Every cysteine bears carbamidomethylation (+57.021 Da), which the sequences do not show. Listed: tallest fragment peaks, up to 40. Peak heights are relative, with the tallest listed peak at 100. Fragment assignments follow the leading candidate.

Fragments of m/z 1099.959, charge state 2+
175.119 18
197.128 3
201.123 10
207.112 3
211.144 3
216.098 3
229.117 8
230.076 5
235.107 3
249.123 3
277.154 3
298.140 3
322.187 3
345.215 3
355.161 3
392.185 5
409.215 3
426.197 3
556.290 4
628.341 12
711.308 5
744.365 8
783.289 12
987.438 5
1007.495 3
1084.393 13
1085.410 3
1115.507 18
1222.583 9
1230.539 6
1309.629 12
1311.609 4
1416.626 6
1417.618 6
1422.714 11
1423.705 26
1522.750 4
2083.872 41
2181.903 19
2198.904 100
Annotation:
175.119 → y(1)
201.123 → a(2)
207.112 → int(FS-CO)
229.117 → b(2)
235.107 → int(FS)
249.123 → int(TF)
298.140 → b(3)-H2O
322.187 → y(2)
355.161 → b(4)-H2O
392.185 → y(3)-NH3
409.215 → y(3)
556.290 → y(4)
744.365 → y(6)
783.289 → b(7)
987.438 → y(8)
1084.393 → b(9)
1115.507 → y(9)
1230.539 → y(10)
1416.626 → y(11)
1417.618 → y(11) iso1
2083.872 → y(17)
2198.904 → precursor
Candidates:
1. DLSGLCDWDQNESTFSFR + a sodium ion in place of a proton (+21.982 Da) (site open) (prob. 0.90)
Species: Schistosoma mansoni
Observed mass: 2197.903 Da

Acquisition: Sample source (organism): Schistosoma mansoni. Enzymatic digestion was performed using trypsin.